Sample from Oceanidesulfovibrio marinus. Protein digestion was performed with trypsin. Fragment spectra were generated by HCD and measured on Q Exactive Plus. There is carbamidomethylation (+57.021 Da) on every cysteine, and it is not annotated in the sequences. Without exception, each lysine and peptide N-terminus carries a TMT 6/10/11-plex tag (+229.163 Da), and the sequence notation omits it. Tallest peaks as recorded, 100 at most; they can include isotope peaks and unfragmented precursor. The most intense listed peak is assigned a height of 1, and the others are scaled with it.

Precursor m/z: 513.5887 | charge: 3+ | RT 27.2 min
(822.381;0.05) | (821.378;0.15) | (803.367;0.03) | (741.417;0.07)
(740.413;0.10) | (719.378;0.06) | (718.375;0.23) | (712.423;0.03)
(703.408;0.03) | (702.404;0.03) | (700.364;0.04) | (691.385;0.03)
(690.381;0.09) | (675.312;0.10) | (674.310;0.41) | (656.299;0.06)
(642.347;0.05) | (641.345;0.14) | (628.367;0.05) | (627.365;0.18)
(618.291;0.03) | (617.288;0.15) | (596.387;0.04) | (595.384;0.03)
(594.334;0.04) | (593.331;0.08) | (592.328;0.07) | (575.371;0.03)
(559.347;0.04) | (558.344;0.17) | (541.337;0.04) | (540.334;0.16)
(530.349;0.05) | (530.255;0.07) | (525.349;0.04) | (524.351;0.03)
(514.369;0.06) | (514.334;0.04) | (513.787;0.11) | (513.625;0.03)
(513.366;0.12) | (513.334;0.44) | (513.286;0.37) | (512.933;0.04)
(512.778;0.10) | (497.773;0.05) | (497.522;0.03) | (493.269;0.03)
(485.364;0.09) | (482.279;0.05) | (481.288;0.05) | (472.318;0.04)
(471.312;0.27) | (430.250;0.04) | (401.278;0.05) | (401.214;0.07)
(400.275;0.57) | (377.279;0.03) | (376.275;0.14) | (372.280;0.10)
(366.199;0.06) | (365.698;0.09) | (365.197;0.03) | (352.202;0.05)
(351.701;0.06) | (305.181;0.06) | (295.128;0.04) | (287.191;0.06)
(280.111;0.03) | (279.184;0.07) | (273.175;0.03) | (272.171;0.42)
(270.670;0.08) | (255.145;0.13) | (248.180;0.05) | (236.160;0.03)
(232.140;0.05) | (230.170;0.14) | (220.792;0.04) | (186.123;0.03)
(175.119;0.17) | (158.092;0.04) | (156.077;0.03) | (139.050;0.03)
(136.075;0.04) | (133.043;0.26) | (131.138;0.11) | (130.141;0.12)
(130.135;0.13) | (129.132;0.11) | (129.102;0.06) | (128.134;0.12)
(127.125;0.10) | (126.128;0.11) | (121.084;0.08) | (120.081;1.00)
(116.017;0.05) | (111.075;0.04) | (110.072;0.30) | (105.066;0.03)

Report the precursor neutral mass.
1537.744 Da, the result of (m/z minus 1.00728) times 3.

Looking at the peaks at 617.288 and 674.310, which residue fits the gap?
The interval measures 57.022 and matches glycine (G), residue mass 57.021.

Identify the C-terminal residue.
The residue is arginine (R).

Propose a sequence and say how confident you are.
1) GLASCFGSEEPR: 0.99

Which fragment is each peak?
120.081: immonium F, 121.084: immonium F isotope, 126.128: reporter, 127.125: reporter, 128.134: reporter, 129.132: reporter, 130.135: reporter, 130.141: reporter, 131.138: reporter, 133.043: immonium C(cam), 158.092: y1-17, 175.119: y1, 230.170: cleaved tag, 255.145: y2-17, 272.171: y2, 273.175: y2 isotope, 287.191: b1, 372.280: a2, 400.275: b2, 401.214: y3, 401.278: b2 isotope, 471.312: b3, 472.318: b3 isotope, 530.255: y4, 530.349: a4, 540.334: b4-18, 541.337: b4-18 isotope, 558.344: b4, 559.347: b4 isotope, 617.288: y5, 618.291: y5 isotope, 656.299: y6-18, 674.310: y6, 675.312: y6 isotope, 690.381: a5, 691.385: a5 isotope, 700.364: b5-18, 718.375: b5, 719.378: b5 isotope, 803.367: y7-18, 821.378: y7, 822.381: y7 isotope

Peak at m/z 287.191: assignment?
The peak at m/z 287.191 comes from b1, that is, the first residue (G), charge 1+.

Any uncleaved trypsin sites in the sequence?
No missed cleavages.